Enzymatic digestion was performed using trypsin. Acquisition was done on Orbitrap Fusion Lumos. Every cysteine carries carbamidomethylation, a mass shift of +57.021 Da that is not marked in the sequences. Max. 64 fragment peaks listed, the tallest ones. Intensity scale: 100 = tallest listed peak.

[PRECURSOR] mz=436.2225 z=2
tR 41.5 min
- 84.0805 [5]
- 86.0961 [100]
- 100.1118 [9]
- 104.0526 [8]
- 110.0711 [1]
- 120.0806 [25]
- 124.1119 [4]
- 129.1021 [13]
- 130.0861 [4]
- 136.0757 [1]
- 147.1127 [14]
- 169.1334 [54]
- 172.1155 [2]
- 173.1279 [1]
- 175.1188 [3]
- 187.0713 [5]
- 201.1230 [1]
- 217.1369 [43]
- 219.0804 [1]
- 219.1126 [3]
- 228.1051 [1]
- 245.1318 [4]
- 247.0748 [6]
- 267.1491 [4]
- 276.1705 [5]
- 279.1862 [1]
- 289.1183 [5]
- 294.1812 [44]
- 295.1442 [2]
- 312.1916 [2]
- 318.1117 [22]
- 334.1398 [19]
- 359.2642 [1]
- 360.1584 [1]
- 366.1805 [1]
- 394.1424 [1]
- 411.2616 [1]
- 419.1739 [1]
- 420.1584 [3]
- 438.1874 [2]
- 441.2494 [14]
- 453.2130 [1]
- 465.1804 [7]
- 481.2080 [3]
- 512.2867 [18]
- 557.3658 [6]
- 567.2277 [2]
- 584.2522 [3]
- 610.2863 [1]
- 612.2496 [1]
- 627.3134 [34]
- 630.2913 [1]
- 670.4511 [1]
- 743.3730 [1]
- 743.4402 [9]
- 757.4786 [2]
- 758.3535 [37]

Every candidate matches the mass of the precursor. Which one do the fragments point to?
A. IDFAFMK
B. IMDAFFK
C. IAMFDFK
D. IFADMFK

B fits best. Counting the matched b and y ions gives 2 for A, 8 for B, 3 for C and 3 for D.

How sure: 0.99
Ion assignments:
  147.1127 y1
  294.1812 y2
  441.2494 y3
  512.2867 y4
  627.3134 y5
  758.3535 y6
  245.1318 b2
  360.1584 b3
  129.1021 y1-H2O
  130.0861 y1-NH3
  276.1705 y2-H2O
  610.2863 y5-NH3
  217.1369 a2
  187.0713 int(DA)
  219.0804 int(MD-CO)
  219.1126 int(AF)
  247.0748 int(MD)
  267.1491 int(FF-CO)
  295.1442 int(FF)
  318.1117 int(MDA)
  334.1398 int(DAF)
  366.1805 int(AFF)
  465.1804 int(MDAF)
  481.2080 int(DAFF)
  84.0805 Imm-K-NH3
  86.0961 Imm-L/I
  104.0526 Imm-M
  120.0806 Imm-F
Likely interfering peptide: LSIPTLVK, charge 2, m/z 435.79; its peaks: b2 201.1230, y3 359.2642, b4 411.2616, y5 557.3658, y6 670.4511, y7 757.4786